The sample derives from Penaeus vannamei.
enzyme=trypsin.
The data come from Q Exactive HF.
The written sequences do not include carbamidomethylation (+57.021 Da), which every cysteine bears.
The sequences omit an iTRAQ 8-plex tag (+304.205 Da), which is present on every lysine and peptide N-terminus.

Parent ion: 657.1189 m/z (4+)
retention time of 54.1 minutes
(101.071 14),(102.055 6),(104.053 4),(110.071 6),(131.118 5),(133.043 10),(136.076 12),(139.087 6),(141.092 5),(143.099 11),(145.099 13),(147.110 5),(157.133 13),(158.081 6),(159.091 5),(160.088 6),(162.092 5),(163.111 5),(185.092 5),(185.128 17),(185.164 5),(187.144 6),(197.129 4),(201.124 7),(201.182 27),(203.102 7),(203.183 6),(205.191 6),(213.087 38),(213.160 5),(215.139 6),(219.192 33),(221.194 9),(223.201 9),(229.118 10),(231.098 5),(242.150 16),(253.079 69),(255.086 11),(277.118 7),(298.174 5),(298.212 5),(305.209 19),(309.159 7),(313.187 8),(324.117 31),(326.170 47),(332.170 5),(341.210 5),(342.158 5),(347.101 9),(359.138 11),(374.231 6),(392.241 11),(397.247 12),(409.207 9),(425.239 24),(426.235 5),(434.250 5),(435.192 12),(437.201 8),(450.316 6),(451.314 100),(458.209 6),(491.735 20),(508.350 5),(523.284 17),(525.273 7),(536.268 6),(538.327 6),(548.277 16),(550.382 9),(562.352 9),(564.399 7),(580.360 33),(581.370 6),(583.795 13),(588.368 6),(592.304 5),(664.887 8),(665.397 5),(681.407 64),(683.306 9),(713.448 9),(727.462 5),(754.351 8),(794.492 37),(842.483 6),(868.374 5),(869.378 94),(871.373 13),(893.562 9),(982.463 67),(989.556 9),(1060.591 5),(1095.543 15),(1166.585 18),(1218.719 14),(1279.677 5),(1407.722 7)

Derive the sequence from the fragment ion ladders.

The 4+ precursor ion, m/z 657.1189, has neutral mass 2624.446 Da.

The y series is read from the C-terminus and starts from water plus a proton (19.018):
y1 451.314: +432.296 = K(+304.21)
y2 580.360: +129.046 = E
y3 681.407: +101.047 = T
y4 794.492: +113.085 = L/I
y5 893.562: +99.070 = V
y(n) 1218.719: +325.157 = a stretch that the mass alone does not identify
How far from the last y ion to MH+? 1406.73 = a stretch that the mass alone does not identify

The b series goes from the N-terminus, and its starting value is a proton (1.007):
b1 392.241: +391.234 = S with the terminal +304.21
b2 523.284: +131.043 = M
b3 683.306: +160.022 = C(+57.02)
b4 754.351: +71.045 = A
b5 869.378: +115.027 = D
b6 982.463: +113.085 = L/I
b7 1095.543: +113.080 = L/I
b8 1166.585: +71.042 = A
b9 1279.677: +113.092 = L/I
b10 1407.722: +128.045 = Q

Result: SMCADLLALQ[gap 325.157]VLTEK, incomplete where a mass is shown. L stands for leucine or isoleucine, which have the same mass.

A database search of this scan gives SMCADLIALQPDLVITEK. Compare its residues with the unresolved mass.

Gap 325.157 -> PDL (325.164)
The peptide's calculated mass is 2624.438 Da.

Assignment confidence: near certain, 99%
Explained peaks: 451.314 -> y1 | 580.360 -> y2 | 681.407 -> y3 | 341.210 -> y3++ | 794.492 -> y4 | 893.562 -> y5 | 1218.719 -> y8 | 392.241 -> b1 | 523.284 -> b2 | 683.306 -> b3 | 754.351 -> b4 | 869.378 -> b5 | 982.463 -> b6 | 1095.543 -> b7 | 1166.585 -> b8 | 1279.677 -> b9 | 1407.722 -> b10 | 562.352 -> y2-H2O | 664.887 -> y9-H2O++ | 298.212 -> LIA internal | 313.187 -> ALQ internal | 326.170 -> PDL internal | 347.101 -> CAD internal | 425.239 -> PDLV internal | 101.071 -> Q immonium | 102.055 -> E immonium | 104.053 -> M immonium | 133.043 -> C(cam) immonium